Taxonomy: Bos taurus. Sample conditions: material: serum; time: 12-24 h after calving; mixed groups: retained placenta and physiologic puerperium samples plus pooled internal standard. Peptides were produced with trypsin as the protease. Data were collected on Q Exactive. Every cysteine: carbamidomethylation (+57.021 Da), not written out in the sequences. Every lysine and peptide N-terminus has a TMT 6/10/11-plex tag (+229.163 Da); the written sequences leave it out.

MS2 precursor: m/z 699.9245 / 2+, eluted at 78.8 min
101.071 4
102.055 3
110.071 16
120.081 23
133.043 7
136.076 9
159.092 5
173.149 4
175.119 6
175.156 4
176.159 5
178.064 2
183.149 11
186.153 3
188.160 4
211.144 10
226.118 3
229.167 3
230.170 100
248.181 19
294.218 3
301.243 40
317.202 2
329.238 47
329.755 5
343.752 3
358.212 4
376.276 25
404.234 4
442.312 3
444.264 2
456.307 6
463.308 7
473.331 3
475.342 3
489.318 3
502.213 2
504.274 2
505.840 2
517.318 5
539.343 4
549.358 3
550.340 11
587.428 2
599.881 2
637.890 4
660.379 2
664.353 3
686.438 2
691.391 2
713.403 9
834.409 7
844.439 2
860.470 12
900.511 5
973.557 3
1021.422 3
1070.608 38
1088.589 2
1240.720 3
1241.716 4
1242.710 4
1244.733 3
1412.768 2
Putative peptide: VPIFYSSK 99%
Modifications: only the fixed ones; Precursor error: +1.4 ppm; Intensity explained: 64%; Protein match: Complement component C6 (C6, Q29RU4); Taxon: Bos taurus; Observed mass: 1397.834 Da
Annotated peaks: 120.08 imm F; 136.08 imm Y; 183.15 internal PI-CO; 211.14 internal PI; 230.17 whole tag; 301.24 a1+; 329.24 b1+; 358.21 internal PIF; 376.28 y1+; 463.31 y2+; 550.34 y3+; 686.44 b4+; 713.40 y4+; 860.47 y5+; 973.56 y6+; 1070.61 y7+